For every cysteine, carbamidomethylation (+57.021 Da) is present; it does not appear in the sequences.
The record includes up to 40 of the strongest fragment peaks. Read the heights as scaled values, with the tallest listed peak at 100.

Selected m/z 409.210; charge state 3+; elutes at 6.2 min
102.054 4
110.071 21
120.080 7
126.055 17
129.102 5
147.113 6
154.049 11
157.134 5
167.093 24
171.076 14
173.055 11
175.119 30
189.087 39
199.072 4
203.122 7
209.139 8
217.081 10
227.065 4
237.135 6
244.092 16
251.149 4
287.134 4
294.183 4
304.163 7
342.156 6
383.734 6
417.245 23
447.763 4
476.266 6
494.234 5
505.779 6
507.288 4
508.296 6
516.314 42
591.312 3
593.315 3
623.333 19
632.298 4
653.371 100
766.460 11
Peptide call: SEDGAIHVIER
Confidence in the match: low, 50%
Other contenders: SEDGALHVIER (low, 50%)
I/L variants: identical fragment masses.
Annotated peaks, assuming the first:
y5 653.37
y4 516.31
a2 189.09
y1 175.12
y3 417.25
imm H 110.07
internal DGA 244.09
y6 766.46
internal DG 173.06
b2 217.08
internal HV-CO 209.14
y2 304.16
internal HV 237.14
y6(2+) 383.73
y8(2+) 447.76
imm E 102.05
internal IH 251.15
y2-NH3 287.13
b2-H2O 199.07

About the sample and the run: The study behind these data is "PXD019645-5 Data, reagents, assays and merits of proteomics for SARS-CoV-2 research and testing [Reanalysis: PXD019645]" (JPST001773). Enzymatic digestion was performed using trypsin. Data acquired on Orbitrap Fusion Lumos.